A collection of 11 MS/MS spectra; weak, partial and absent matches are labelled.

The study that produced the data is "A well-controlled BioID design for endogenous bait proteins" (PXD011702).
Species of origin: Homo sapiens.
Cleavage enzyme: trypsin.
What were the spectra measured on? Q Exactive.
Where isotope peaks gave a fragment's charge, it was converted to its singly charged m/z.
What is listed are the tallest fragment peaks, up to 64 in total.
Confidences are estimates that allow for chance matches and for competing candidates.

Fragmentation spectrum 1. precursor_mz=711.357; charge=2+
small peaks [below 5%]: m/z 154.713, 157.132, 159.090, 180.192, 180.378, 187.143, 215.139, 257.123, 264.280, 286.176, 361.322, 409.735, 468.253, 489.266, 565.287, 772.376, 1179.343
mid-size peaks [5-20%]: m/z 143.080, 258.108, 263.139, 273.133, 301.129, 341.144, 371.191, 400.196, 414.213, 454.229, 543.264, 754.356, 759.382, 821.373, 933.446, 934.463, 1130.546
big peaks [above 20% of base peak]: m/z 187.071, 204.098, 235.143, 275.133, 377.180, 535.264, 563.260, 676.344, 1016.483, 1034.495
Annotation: none
Putative peptide: none found

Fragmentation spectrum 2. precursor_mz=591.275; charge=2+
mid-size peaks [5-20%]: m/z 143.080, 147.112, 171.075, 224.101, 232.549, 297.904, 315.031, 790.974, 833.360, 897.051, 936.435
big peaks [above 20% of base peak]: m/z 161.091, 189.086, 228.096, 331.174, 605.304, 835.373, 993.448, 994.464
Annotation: none
Putative peptide: not identified

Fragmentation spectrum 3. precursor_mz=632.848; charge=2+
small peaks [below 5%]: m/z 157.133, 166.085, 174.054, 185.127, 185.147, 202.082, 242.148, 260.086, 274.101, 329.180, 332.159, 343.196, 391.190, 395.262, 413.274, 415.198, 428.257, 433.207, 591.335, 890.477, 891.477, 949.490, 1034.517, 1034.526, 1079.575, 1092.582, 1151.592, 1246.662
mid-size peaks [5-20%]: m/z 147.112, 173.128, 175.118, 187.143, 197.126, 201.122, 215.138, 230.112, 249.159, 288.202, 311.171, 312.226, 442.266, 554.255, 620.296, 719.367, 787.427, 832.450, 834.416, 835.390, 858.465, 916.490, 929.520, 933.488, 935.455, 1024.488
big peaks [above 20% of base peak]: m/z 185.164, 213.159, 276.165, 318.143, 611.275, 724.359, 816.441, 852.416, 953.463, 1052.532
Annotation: none
Putative peptide: unknown

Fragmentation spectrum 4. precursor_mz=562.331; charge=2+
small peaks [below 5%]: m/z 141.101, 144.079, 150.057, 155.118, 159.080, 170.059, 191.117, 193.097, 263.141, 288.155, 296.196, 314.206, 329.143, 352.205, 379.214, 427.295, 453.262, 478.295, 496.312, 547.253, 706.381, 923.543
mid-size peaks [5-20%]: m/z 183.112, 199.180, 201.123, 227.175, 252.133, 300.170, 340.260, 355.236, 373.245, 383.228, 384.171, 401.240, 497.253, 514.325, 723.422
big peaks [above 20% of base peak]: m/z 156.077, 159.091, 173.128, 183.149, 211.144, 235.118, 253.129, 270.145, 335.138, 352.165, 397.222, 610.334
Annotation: none
Putative peptide: unassigned

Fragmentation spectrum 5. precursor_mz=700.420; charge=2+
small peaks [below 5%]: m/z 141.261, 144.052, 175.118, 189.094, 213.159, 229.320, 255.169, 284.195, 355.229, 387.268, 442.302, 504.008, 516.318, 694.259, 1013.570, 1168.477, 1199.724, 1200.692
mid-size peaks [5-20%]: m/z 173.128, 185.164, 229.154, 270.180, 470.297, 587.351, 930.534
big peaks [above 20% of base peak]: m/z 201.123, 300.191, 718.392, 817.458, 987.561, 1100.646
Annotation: none
Putative peptide: no reliable match

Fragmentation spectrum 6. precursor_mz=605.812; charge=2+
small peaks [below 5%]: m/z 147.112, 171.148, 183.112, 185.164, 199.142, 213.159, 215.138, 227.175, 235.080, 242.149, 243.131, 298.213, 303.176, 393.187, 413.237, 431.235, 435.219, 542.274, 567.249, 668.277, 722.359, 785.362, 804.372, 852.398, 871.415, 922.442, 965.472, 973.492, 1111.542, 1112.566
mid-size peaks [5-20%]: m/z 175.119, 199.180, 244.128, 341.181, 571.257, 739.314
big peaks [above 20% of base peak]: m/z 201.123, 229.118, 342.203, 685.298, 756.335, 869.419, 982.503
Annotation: none
Putative peptide: no confident match

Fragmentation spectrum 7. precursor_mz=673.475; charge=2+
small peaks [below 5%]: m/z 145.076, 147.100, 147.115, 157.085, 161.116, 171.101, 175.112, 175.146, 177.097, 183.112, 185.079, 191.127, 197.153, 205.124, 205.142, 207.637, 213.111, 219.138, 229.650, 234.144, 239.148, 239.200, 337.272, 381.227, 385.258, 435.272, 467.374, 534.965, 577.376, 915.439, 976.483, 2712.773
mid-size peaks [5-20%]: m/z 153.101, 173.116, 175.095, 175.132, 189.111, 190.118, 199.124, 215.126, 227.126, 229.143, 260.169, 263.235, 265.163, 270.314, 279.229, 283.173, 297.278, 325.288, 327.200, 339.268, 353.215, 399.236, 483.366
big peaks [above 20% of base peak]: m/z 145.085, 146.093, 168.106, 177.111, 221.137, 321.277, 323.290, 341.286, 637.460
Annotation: none
Putative peptide: none found

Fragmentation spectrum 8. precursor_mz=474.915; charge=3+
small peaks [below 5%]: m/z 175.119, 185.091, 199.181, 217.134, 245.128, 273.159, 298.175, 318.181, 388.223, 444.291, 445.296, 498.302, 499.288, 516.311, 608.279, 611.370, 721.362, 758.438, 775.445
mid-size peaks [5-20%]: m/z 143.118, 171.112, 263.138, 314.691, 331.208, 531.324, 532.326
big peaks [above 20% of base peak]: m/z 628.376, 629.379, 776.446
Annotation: none
Putative peptide: not identified

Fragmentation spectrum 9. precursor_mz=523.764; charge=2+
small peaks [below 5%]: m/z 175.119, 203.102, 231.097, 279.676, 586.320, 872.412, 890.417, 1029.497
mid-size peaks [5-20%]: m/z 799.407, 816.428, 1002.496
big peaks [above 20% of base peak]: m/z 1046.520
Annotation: none
Putative peptide: no confident match

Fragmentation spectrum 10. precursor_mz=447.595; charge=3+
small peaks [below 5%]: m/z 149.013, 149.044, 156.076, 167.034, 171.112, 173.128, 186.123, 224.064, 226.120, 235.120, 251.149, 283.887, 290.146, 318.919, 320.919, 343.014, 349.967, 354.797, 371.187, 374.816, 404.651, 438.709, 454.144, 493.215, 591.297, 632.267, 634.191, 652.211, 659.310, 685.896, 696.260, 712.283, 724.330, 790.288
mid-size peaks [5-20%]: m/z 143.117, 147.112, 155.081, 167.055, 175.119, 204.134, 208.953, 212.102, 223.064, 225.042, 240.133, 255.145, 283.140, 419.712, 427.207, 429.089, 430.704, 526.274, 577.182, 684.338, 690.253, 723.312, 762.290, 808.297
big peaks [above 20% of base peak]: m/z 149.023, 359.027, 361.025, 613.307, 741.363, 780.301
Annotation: none
Putative peptide: no confident match

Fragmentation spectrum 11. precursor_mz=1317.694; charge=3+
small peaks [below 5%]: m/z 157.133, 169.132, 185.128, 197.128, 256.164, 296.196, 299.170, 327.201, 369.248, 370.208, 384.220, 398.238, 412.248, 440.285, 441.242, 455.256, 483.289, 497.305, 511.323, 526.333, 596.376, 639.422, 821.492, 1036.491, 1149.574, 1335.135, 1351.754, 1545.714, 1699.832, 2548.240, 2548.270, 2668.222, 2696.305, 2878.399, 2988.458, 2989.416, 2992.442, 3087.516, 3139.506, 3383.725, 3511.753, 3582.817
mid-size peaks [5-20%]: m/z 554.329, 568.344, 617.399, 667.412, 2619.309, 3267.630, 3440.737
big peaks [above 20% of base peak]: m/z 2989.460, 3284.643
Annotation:
- y5+, 617.399
- y7+ +GF, 821.492
- y14+, 1699.832
- y22+, 2548.270
- y23+ +A, 2619.309
- y27+, 2989.460
- y30+ +PVV, 3284.643
- y31+ +V, 3383.725
- y32+ +G, 3440.737
- y33+ +A, 3511.753
- y34+ +A, 3582.817
- b2+ +AI, 185.128
- b3+ +A, 256.164
- b4+ +I, 369.248
- b5+ +A, 440.285
- b6+ +A, 511.323
- b7+ +G, 568.344
- b8+ +V, 667.412
- y30-NH3+, 3267.630
- a2+, 157.133
- int(VP-CO), 169.132
- int(VP), 197.128
- int(VPV), 296.196
- int(AAGV), 299.170
- int(AIAA), 327.201
Putative peptide: AIAIAAGVPVVPGTDAPITSLHEAHEFSNTYGFPIIFK, probability 0.90
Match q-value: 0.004 | Protein: Pyruvate carboxylase, mitochondrial (PC, P11498) | Protein's organism: Homo sapiens | Residues the ladder does not order: A1-I2, P9-V11, P12-D15, P17-A24, H25-Y31, G32-F33, P34-K38